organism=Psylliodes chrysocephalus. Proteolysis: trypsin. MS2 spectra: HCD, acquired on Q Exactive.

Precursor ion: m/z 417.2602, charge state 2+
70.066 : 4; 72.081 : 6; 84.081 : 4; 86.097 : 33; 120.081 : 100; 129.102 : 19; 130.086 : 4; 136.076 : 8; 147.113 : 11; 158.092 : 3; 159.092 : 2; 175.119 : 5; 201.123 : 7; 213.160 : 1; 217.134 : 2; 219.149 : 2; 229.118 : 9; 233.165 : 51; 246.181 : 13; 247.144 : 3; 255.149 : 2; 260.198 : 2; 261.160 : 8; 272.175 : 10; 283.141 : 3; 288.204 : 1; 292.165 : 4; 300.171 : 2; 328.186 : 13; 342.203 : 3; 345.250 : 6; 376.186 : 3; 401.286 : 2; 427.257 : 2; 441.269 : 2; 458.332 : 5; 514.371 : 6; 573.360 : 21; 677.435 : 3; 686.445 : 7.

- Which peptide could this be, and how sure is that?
  FLDIVVK (confident, 99%)

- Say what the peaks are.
  147.113 -> y1 | 246.181 -> y2 | 345.250 -> y3 | 458.332 -> y4 | 573.360 -> y5 | 686.445 -> y6 | 261.160 -> b2 | 376.186 -> b3 | 129.102 -> y1-H2O | 130.086 -> y1-NH3 | 233.165 -> a2 | 201.123 -> int. LD-CO | 213.160 -> int. IV | 229.118 -> int. LD | 328.186 -> int. DIV | 342.203 -> int. LDI | 427.257 -> int. DIVV | 441.269 -> int. LDIV | 72.081 -> Imm-V | 84.081 -> Imm-K-NH3 | 86.097 -> Imm-L/I | 120.081 -> Imm-F

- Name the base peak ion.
  The signal at m/z 120.081 is annotated Imm-F: the immonium ion of phenylalanine.

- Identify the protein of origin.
  Cytochrome P450 (PSYICH_LOCUS652, A0A9P0G6U9), residues 365 to 371.

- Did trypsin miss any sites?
  It has none.

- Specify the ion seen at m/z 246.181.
  The ion y2 gives the peak at m/z 246.181; it corresponds to the last 2 residues (VK), charge 1+.